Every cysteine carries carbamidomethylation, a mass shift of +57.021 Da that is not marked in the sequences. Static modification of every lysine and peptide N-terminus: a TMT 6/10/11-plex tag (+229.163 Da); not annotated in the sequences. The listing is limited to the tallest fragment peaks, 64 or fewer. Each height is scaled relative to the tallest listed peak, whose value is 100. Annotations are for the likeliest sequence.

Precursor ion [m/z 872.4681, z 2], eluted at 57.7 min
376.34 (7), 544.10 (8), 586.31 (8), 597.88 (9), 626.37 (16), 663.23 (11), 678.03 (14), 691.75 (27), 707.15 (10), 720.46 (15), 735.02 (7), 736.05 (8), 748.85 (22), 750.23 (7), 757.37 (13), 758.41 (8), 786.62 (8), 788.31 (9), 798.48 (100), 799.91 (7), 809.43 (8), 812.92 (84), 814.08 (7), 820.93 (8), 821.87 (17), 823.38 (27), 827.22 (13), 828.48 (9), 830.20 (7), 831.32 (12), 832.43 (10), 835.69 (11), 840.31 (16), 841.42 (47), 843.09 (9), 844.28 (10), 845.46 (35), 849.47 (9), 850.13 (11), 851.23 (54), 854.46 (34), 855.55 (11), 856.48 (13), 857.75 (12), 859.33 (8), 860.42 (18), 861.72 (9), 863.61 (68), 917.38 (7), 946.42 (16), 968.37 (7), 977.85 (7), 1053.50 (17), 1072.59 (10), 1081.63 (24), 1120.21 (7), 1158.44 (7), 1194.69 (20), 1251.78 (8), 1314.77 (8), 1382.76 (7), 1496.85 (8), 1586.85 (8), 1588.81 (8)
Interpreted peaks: y7 at 663.23 | y10 +GLI at 946.42 | y12 +PD at 1158.44 | y13 +R at 1314.77 | b3 +AER at 586.31 | b5 +PD at 798.48 | b7 +GL at 968.37 | b8 +I at 1081.63 | b9 +L at 1194.69 | b9++ at 597.88 | b10 +G at 1251.78 | b10++ at 626.37 | b11 +M at 1382.76 | b12++ +G at 720.46 | b13 +G at 1496.85 | b14++ +Q at 812.92 | precursor-H2O++ at 863.61
Hits:
* AERPDGLILGMGGQT, probability 99%
Molecular formula: C71[13C]4H127N20[15N]O24S
Calculated mass: 1742.9188 Da
Precursor error: +1.6 ppm
Matched intensity: 39%
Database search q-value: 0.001
Observed mass: 1742.922 Da
Order not fixed by the main ion series: A1-E2, P4-D5, G6-L7

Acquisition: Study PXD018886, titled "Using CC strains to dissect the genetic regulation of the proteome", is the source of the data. Sample species: Mus musculus. Sample conditions: material: liver; strain: Collaborative Cross inbred strains (mixed); mixed: 10 Collaborative Cross mice of both sexes plus pooled reference channel. Digestion enzyme: trypsin. Acquisition details: instrument Orbitrap Fusion Lumos, fragmentation CID. Expect fragment mass errors of up to 0.5 m/z.